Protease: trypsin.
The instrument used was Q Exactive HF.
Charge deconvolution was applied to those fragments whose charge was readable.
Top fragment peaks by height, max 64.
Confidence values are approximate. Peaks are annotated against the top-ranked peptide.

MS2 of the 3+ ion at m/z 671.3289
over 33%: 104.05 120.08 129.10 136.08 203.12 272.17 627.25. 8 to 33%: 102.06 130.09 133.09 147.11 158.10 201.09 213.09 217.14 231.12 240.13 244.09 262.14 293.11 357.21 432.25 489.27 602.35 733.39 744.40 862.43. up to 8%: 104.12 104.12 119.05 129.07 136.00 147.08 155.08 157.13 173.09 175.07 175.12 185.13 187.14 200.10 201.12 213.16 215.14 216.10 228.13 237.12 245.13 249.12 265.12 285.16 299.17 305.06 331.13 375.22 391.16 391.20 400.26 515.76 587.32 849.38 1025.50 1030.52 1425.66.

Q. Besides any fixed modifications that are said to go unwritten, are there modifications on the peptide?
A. No, none to report.

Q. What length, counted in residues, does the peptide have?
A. Its length is 18 residues.

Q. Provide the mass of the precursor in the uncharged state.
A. 2010.965 Da, calculated as (m/z − 1.00728) × 3.

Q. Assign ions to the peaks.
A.
102.06  E immonium
104.05  M immonium
129.10  y1-H2O
130.09  y1-NH3
136.08  Y immonium
147.11  y1
203.12  a2
213.09  internal-PD
217.14  internal-MI-CO
228.13  internal-IGG
231.12  b2
237.12  internal-TY-CO
245.13  internal-MI
262.14  y2
265.12  internal-TY
285.16  b5-H2O 2+
293.11  internal-YE
357.21  y3-H2O
375.22  y3
391.20  b7-H2O 2+
432.25  y4
489.27  y5
587.32  b5
602.35  y6
733.39  y7
862.43  y8
1025.50  y9
1425.66  y13

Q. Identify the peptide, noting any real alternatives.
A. MVEKVPDSTYEMIGGLDK
Estimated confidence: high, 99%

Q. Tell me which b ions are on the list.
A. b2 and b5.